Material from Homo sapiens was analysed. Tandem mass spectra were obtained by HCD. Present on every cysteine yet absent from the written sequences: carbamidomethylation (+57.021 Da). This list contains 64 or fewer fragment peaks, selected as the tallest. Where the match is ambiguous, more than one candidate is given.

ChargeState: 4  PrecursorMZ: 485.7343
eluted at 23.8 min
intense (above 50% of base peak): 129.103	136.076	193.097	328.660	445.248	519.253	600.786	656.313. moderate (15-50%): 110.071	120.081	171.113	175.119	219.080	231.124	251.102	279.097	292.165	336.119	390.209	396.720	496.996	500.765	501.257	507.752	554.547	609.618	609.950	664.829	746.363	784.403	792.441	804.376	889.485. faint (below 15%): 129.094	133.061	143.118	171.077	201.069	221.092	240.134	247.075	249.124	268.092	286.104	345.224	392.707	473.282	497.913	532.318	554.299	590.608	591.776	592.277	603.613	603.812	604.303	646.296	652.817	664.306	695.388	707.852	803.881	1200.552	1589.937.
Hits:
* LGYDYKGETEKHESQR | 0.99
PTMs: none
Formula: C83H126N24O30
Share of listed intensity explained: 60%
Cleavages seen: 12 of 15
Protein's organism: Homo sapiens
Observed mass: 1938.908 Da
Stretches of unproven order: G7-E8, T9-E10, S14-Q15
Ions assigned:
- y5, 656.313
- imm(Y), 136.076
- y10++, 600.786
- y4, 519.253
- y5++, 328.660
- internal GY-CO, 193.097
- y3, 390.209
- y1, 175.119
- y11++, 664.829
- internal GYD, 336.119
- y15+++ isotope, 609.950
- y15+++, 609.618
- y8++, 507.752
- b2, 171.113
- internal YK, 292.165
- internal YD-CO, 251.102
- imm(H), 110.071
- internal YD, 279.097
- y12++, 746.363
- y6, 784.403
- a2, 143.118
- internal GY, 221.092
- y10, 1200.552
- y10-NH3++, 592.277
- y14+++, 590.608
- y13++, 803.881
- y12+++, 497.913
- y6++, 392.707
- y10-H2O++, 591.776